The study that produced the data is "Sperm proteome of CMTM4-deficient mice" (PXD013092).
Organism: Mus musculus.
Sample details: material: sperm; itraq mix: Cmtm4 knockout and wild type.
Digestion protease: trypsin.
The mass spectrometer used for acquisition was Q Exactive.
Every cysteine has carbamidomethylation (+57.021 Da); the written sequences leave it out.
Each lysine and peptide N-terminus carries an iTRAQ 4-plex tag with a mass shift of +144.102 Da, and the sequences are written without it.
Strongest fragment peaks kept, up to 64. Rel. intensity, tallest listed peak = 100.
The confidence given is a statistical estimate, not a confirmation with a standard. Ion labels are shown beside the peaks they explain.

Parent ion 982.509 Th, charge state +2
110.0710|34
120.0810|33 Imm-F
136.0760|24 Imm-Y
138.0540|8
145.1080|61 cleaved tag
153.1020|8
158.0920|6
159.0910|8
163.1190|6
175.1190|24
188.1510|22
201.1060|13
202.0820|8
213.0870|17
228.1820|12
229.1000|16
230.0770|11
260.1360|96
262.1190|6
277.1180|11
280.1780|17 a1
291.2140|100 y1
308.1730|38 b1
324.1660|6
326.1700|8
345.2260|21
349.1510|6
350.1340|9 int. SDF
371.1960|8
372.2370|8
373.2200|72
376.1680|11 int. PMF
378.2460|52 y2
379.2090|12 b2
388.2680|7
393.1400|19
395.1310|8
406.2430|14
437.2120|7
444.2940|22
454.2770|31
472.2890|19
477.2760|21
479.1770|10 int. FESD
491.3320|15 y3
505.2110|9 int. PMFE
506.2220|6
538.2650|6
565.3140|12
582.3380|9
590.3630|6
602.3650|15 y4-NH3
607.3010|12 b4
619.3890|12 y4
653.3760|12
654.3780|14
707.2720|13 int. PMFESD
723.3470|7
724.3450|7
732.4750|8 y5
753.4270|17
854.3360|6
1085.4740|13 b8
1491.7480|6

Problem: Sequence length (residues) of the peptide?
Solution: Peptide length = 14 residues.

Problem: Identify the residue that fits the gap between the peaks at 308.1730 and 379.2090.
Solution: A residue mass of 71.0371, that of alanine (A), matches the observed gap of 71.0360.

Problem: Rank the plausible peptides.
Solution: YAPMFESDFIQISK (near certain, 99%)

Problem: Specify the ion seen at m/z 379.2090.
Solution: m/z 379.2090 is identified as b2, representing the first 2 residues (YA), charge 1+.